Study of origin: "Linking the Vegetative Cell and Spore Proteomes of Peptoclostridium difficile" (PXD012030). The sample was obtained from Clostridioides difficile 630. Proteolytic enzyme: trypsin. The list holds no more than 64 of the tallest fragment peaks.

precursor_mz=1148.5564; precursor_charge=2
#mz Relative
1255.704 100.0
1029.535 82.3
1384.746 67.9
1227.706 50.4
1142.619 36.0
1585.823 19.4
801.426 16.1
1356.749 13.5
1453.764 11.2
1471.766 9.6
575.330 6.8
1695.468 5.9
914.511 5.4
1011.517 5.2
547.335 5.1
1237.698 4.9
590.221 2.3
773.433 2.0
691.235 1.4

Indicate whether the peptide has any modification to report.
No, nothing to report.

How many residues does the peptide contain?
Number of residues: 19.

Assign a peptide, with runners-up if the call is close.
RGTLFPELDLIESNNYNDW
Confidence: 99%
Alternative assignments: none found

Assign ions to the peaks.
| m/z | ion |
|---|---|
| 1255.704 | b(11) |
| 1029.535 | b(9) |
| 1384.746 | b(12) |
| 1227.706 | a(11) |
| 1142.619 | b(10) |
| 1585.823 | b(14) |
| 801.426 | b(7) |
| 1356.749 | a(12) |
| 1453.764 | b(13)-H2O |
| 1471.766 | b(13) |
| 575.330 | b(5) |
| 914.511 | b(8) |
| 1011.517 | b(9)-H2O |
| 547.335 | a(5) |
| 1237.698 | b(11)-H2O |
| 773.433 | a(7) |

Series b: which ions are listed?
b5, b7, b8, b9, b10, b11, b12, b13 and b14.

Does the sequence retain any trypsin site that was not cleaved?
Missed sites: 1, after R1.